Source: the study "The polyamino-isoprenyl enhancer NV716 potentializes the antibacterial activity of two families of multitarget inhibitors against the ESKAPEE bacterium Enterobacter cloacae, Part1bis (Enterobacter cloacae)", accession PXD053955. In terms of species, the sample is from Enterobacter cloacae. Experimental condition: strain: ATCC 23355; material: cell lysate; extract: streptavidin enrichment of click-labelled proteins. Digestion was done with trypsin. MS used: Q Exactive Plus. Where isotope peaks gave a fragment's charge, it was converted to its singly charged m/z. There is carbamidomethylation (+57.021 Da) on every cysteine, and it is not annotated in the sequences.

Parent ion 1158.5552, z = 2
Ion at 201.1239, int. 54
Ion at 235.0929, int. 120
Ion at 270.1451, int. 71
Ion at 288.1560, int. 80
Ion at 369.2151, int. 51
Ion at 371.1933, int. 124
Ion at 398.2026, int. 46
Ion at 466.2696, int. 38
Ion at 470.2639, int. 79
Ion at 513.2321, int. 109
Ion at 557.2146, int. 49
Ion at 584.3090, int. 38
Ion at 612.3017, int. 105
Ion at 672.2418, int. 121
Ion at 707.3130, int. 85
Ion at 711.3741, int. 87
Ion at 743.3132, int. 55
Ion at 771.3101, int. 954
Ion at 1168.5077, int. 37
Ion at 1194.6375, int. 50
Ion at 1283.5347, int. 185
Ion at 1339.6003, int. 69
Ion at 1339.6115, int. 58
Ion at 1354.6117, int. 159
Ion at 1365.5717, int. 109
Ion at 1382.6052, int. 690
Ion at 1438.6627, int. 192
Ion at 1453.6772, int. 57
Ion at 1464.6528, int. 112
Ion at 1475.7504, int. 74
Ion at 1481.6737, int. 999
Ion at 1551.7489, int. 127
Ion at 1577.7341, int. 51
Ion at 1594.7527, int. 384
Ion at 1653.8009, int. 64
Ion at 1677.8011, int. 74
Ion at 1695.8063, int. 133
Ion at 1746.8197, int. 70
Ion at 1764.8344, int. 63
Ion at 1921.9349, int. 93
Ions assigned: {"235.0929": "y2 +SE", "557.2146": "b5", "672.2418": "b6 +D", "771.3101": "b7 +V", "1168.5077": "b10 +PK(carb)E", "1283.5347": "b11 +D", "1382.6052": "b12 +V", "1481.6737": "b13 +V", "1594.7527": "b14 +I", "1695.8063": "b15 +T", "707.3130": "b7-CH4SO", "1365.5717": "b12-NH3", "1464.6528": "b13-NH3", "1577.7341": "b14-NH3", "1677.8011": "b15-H2O", "1764.8344": "b16-H2O", "743.3132": "a7", "1354.6117": "a12", "1453.6772": "a13", "201.1239": "internal VT", "270.1451": "internal TSV-H2O", "288.1560": "internal TSV", "398.2026": "internal PK(carb)E", "513.2321": "internal PK(carb)ED", "612.3017": "internal PK(carb)EDV"}
Peptide matches:
- SGM(ox)HQDVPK(carb)EDVVITSVTVSE 0.85
Precursor error: +0.3 ppm
Explained intensity: 80%